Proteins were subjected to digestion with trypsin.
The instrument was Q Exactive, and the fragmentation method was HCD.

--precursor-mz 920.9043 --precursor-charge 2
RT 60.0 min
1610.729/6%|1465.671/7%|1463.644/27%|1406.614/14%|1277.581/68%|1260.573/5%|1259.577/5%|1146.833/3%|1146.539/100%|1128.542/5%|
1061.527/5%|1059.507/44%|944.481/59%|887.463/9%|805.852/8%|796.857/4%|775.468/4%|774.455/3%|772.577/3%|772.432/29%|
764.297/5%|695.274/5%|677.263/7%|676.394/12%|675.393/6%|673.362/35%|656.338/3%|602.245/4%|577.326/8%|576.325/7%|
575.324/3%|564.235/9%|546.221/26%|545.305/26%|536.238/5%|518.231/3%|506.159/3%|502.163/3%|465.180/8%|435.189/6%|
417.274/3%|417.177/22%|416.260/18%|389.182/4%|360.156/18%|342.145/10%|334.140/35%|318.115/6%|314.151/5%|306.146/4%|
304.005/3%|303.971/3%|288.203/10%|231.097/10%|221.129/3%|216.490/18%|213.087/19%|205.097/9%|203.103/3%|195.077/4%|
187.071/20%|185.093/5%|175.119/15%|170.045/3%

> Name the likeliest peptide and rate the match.
ETFGEMSDGDVQEQLR
Posterior probability: 99%

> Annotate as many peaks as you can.
175.119 y1, 187.071 internal GE, 203.103 a2, 205.097 internal FG, 213.087 b2-H2O, 231.097 b2, 288.203 y2, 306.146 internal TFG, 318.115 internal GEM, 334.140 internal FGE, 360.156 b3-H2O, 416.260 y3, 417.177 b4-H2O, 435.189 b4, 465.180 internal FGEM, 536.238 a5, 545.305 y4, 546.221 b5-H2O, 564.235 b5, 656.338 y5-NH3, 673.362 y5, 677.263 b6-H2O, 695.274 b6, 764.297 b7-H2O, 772.432 y6, 796.857 y14-H2O^2, 805.852 y14^2, 887.463 y7, 944.481 y8, 1059.507 y9, 1146.539 y10, 1259.577 y11-H2O, 1260.573 y11-H2O iso1, 1277.581 y11, 1406.614 y12, 1463.644 y13

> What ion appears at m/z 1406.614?
For m/z 1406.614, the assignment is y12: the last 12 residues (EMSDGDVQEQLR), charge 1+.

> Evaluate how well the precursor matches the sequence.
Compared with the calculated m/z (920.9045), the error amounts to -0.2 ppm.

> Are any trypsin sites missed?
None were missed.